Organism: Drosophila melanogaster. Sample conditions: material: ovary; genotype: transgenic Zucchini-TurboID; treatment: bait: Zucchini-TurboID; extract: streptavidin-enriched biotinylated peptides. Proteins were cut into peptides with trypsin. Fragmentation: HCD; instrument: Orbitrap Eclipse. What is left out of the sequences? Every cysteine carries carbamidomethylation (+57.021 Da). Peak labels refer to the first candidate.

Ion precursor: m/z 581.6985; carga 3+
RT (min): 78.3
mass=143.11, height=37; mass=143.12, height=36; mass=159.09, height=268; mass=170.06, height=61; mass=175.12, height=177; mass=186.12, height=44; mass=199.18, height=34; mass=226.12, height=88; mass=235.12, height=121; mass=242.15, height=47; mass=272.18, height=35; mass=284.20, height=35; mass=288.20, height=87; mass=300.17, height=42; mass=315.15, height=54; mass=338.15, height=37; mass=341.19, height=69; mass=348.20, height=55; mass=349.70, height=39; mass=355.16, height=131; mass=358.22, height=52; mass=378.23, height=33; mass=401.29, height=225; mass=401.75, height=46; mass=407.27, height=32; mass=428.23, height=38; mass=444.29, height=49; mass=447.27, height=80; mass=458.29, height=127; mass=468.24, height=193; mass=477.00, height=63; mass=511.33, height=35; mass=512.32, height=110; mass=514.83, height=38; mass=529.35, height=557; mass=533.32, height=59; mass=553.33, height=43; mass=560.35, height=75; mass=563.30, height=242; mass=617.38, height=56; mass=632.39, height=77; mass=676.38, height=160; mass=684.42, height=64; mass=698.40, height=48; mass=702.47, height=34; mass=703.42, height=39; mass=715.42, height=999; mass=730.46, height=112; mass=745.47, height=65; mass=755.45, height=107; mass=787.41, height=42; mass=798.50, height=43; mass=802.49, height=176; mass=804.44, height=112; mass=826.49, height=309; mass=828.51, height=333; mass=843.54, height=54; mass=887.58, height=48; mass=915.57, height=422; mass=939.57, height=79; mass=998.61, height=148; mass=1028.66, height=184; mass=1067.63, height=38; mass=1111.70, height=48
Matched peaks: immonium W = 159.09, y1 = 175.12, b2 = 186.12, internal-PH = 235.12, internal-QI = 242.15, internal-LW-CO = 272.18, internal-LGL = 284.20, y2 = 288.20, internal-LW = 300.17, internal-WQ = 315.15, internal-PHL = 348.20, y5-NH3++ = 349.70, y5++ = 358.22, y3 = 401.29, b8++ = 401.75, internal-LWQ = 428.23, internal-PHLV = 447.27, b9++ = 458.29, y4-H2O = 511.33, y4-NH3 = 512.32, b10++ = 514.83, y4 = 529.35, b5 = 533.32, internal-PHLVL = 560.35, internal-PHLVLG = 617.38, b6 = 632.39, y5-NH3 = 698.40, y5 = 715.42, b7 = 745.47, b8 = 802.49, y6 = 828.51, a9 = 887.58, b9 = 915.57, y8 = 998.61, b10 = 1028.66, y9 = 1111.70
Candidates:
1. GKPHLVLGLLWQIIR (prob. 0.99)
Formula: C84H139N23O17; Precursor mass error: +1.0 ppm; Explained intensity: 68%; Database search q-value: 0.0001
Likely interfering peptide: RPFVIAAALQLGMSLR (3+, m/z 581.67): y5 = 563.30, y6 = 676.38, b6 = 684.42, b7 = 755.45, y7 = 804.44, b8 = 826.49, b9 = 939.57, b10 = 1067.63